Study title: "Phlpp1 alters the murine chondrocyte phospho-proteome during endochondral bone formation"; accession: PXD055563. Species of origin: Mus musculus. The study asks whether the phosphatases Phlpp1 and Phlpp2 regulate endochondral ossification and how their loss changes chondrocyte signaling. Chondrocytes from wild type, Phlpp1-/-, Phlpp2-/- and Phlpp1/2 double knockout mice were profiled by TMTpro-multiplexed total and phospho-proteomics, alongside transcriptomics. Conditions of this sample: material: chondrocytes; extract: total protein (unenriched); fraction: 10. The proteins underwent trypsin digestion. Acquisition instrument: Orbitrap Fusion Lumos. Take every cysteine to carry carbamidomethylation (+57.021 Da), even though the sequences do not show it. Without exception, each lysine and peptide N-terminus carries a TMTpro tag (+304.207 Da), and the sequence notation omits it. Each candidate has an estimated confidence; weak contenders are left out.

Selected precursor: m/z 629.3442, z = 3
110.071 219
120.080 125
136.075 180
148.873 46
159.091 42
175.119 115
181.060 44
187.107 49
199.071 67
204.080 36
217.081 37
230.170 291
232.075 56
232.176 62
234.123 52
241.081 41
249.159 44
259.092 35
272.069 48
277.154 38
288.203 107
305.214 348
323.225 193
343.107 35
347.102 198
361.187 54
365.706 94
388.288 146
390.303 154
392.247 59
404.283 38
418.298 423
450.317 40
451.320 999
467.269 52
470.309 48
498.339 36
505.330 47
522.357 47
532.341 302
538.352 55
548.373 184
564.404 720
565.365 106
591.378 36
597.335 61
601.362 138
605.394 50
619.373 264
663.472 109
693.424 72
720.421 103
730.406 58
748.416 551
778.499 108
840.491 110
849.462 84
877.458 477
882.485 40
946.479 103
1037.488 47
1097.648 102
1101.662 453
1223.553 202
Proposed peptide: LNSEECADVLK
Probability: 0.99
Modifications: only the fixed ones | Formula: C68[13C]14H138N16[15N]4O27S | Precursor error: -0.2 ppm | Share of listed intensity explained: 60% | Cleavages seen: 10 of 10 | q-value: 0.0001 | Measured neutral mass: 1885.011 Da
Peaks accounted for:
int SE-H2O 199.071
int CA-CO 204.080
int SE 217.081
int CA 232.075
int EE-H2O 241.081
int EE 259.092
cleaved tag 305.214
int CAD 347.102
a(1) 390.303
b(1) 418.298
y(1) 451.320
b(2) 532.341
y(2) 564.404
a(3) 591.378
b(3)-H2O 601.362
b(3) 619.373
y(3) 663.472
a(4) 720.421
b(4)-H2O 730.406
b(4) 748.416
y(4) 778.499
a(5) 849.462
b(5) 877.458
b(6) 1037.488
b(8) 1223.553